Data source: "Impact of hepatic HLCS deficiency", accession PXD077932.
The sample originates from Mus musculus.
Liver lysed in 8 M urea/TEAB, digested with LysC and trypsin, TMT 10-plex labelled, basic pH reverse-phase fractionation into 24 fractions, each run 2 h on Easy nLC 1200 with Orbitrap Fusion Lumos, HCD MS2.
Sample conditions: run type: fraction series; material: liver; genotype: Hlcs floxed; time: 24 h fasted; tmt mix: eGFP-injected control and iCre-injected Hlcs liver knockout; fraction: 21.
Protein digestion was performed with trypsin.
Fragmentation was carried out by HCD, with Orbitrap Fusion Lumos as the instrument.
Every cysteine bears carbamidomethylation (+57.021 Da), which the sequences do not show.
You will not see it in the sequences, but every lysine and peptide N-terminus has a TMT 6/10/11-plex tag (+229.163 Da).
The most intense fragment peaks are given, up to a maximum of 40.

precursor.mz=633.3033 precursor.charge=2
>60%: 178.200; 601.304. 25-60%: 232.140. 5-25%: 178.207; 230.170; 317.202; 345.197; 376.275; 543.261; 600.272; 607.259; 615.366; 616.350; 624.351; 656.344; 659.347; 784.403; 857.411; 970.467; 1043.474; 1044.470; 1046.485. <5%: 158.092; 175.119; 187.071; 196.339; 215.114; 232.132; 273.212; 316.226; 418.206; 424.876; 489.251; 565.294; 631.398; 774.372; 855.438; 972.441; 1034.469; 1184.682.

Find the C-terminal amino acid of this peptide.
Arginine, written R.

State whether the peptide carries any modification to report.
Yes, the following: oxidation on M2.

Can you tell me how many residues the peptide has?
A total of 9 residues.

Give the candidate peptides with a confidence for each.
1. DM[+15.9949]DLQADGR - confident

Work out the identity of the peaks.
y1 = 175.12; y2 = 232.14; y4 = 418.21; y6 = 659.35; y7 = 774.37; b1 = 345.20; b3 = 607.26; b7 = 1034.47; y1-NH3 = 158.09; y2-NH3 = 215.11; y8-CH4SO = 857.41; b3-CH4SO = 543.26; b4-CH4SO = 656.34; b5-CH4SO = 784.40; b6-CH4SO = 855.44; b7-CH4SO = 970.47; a1 = 317.20; precursor-CH4SO 2+ = 601.30; tag ion = 230.17

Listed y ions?
y1, y2, y4, y6 and y7.

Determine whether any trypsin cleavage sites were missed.
Missed cleavages: none.

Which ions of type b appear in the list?
b1, b3 and b7.

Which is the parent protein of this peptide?
Thrombomodulin (Thbd, P15306), residues 269 to 277 (not unique: other genes encoding it, 1).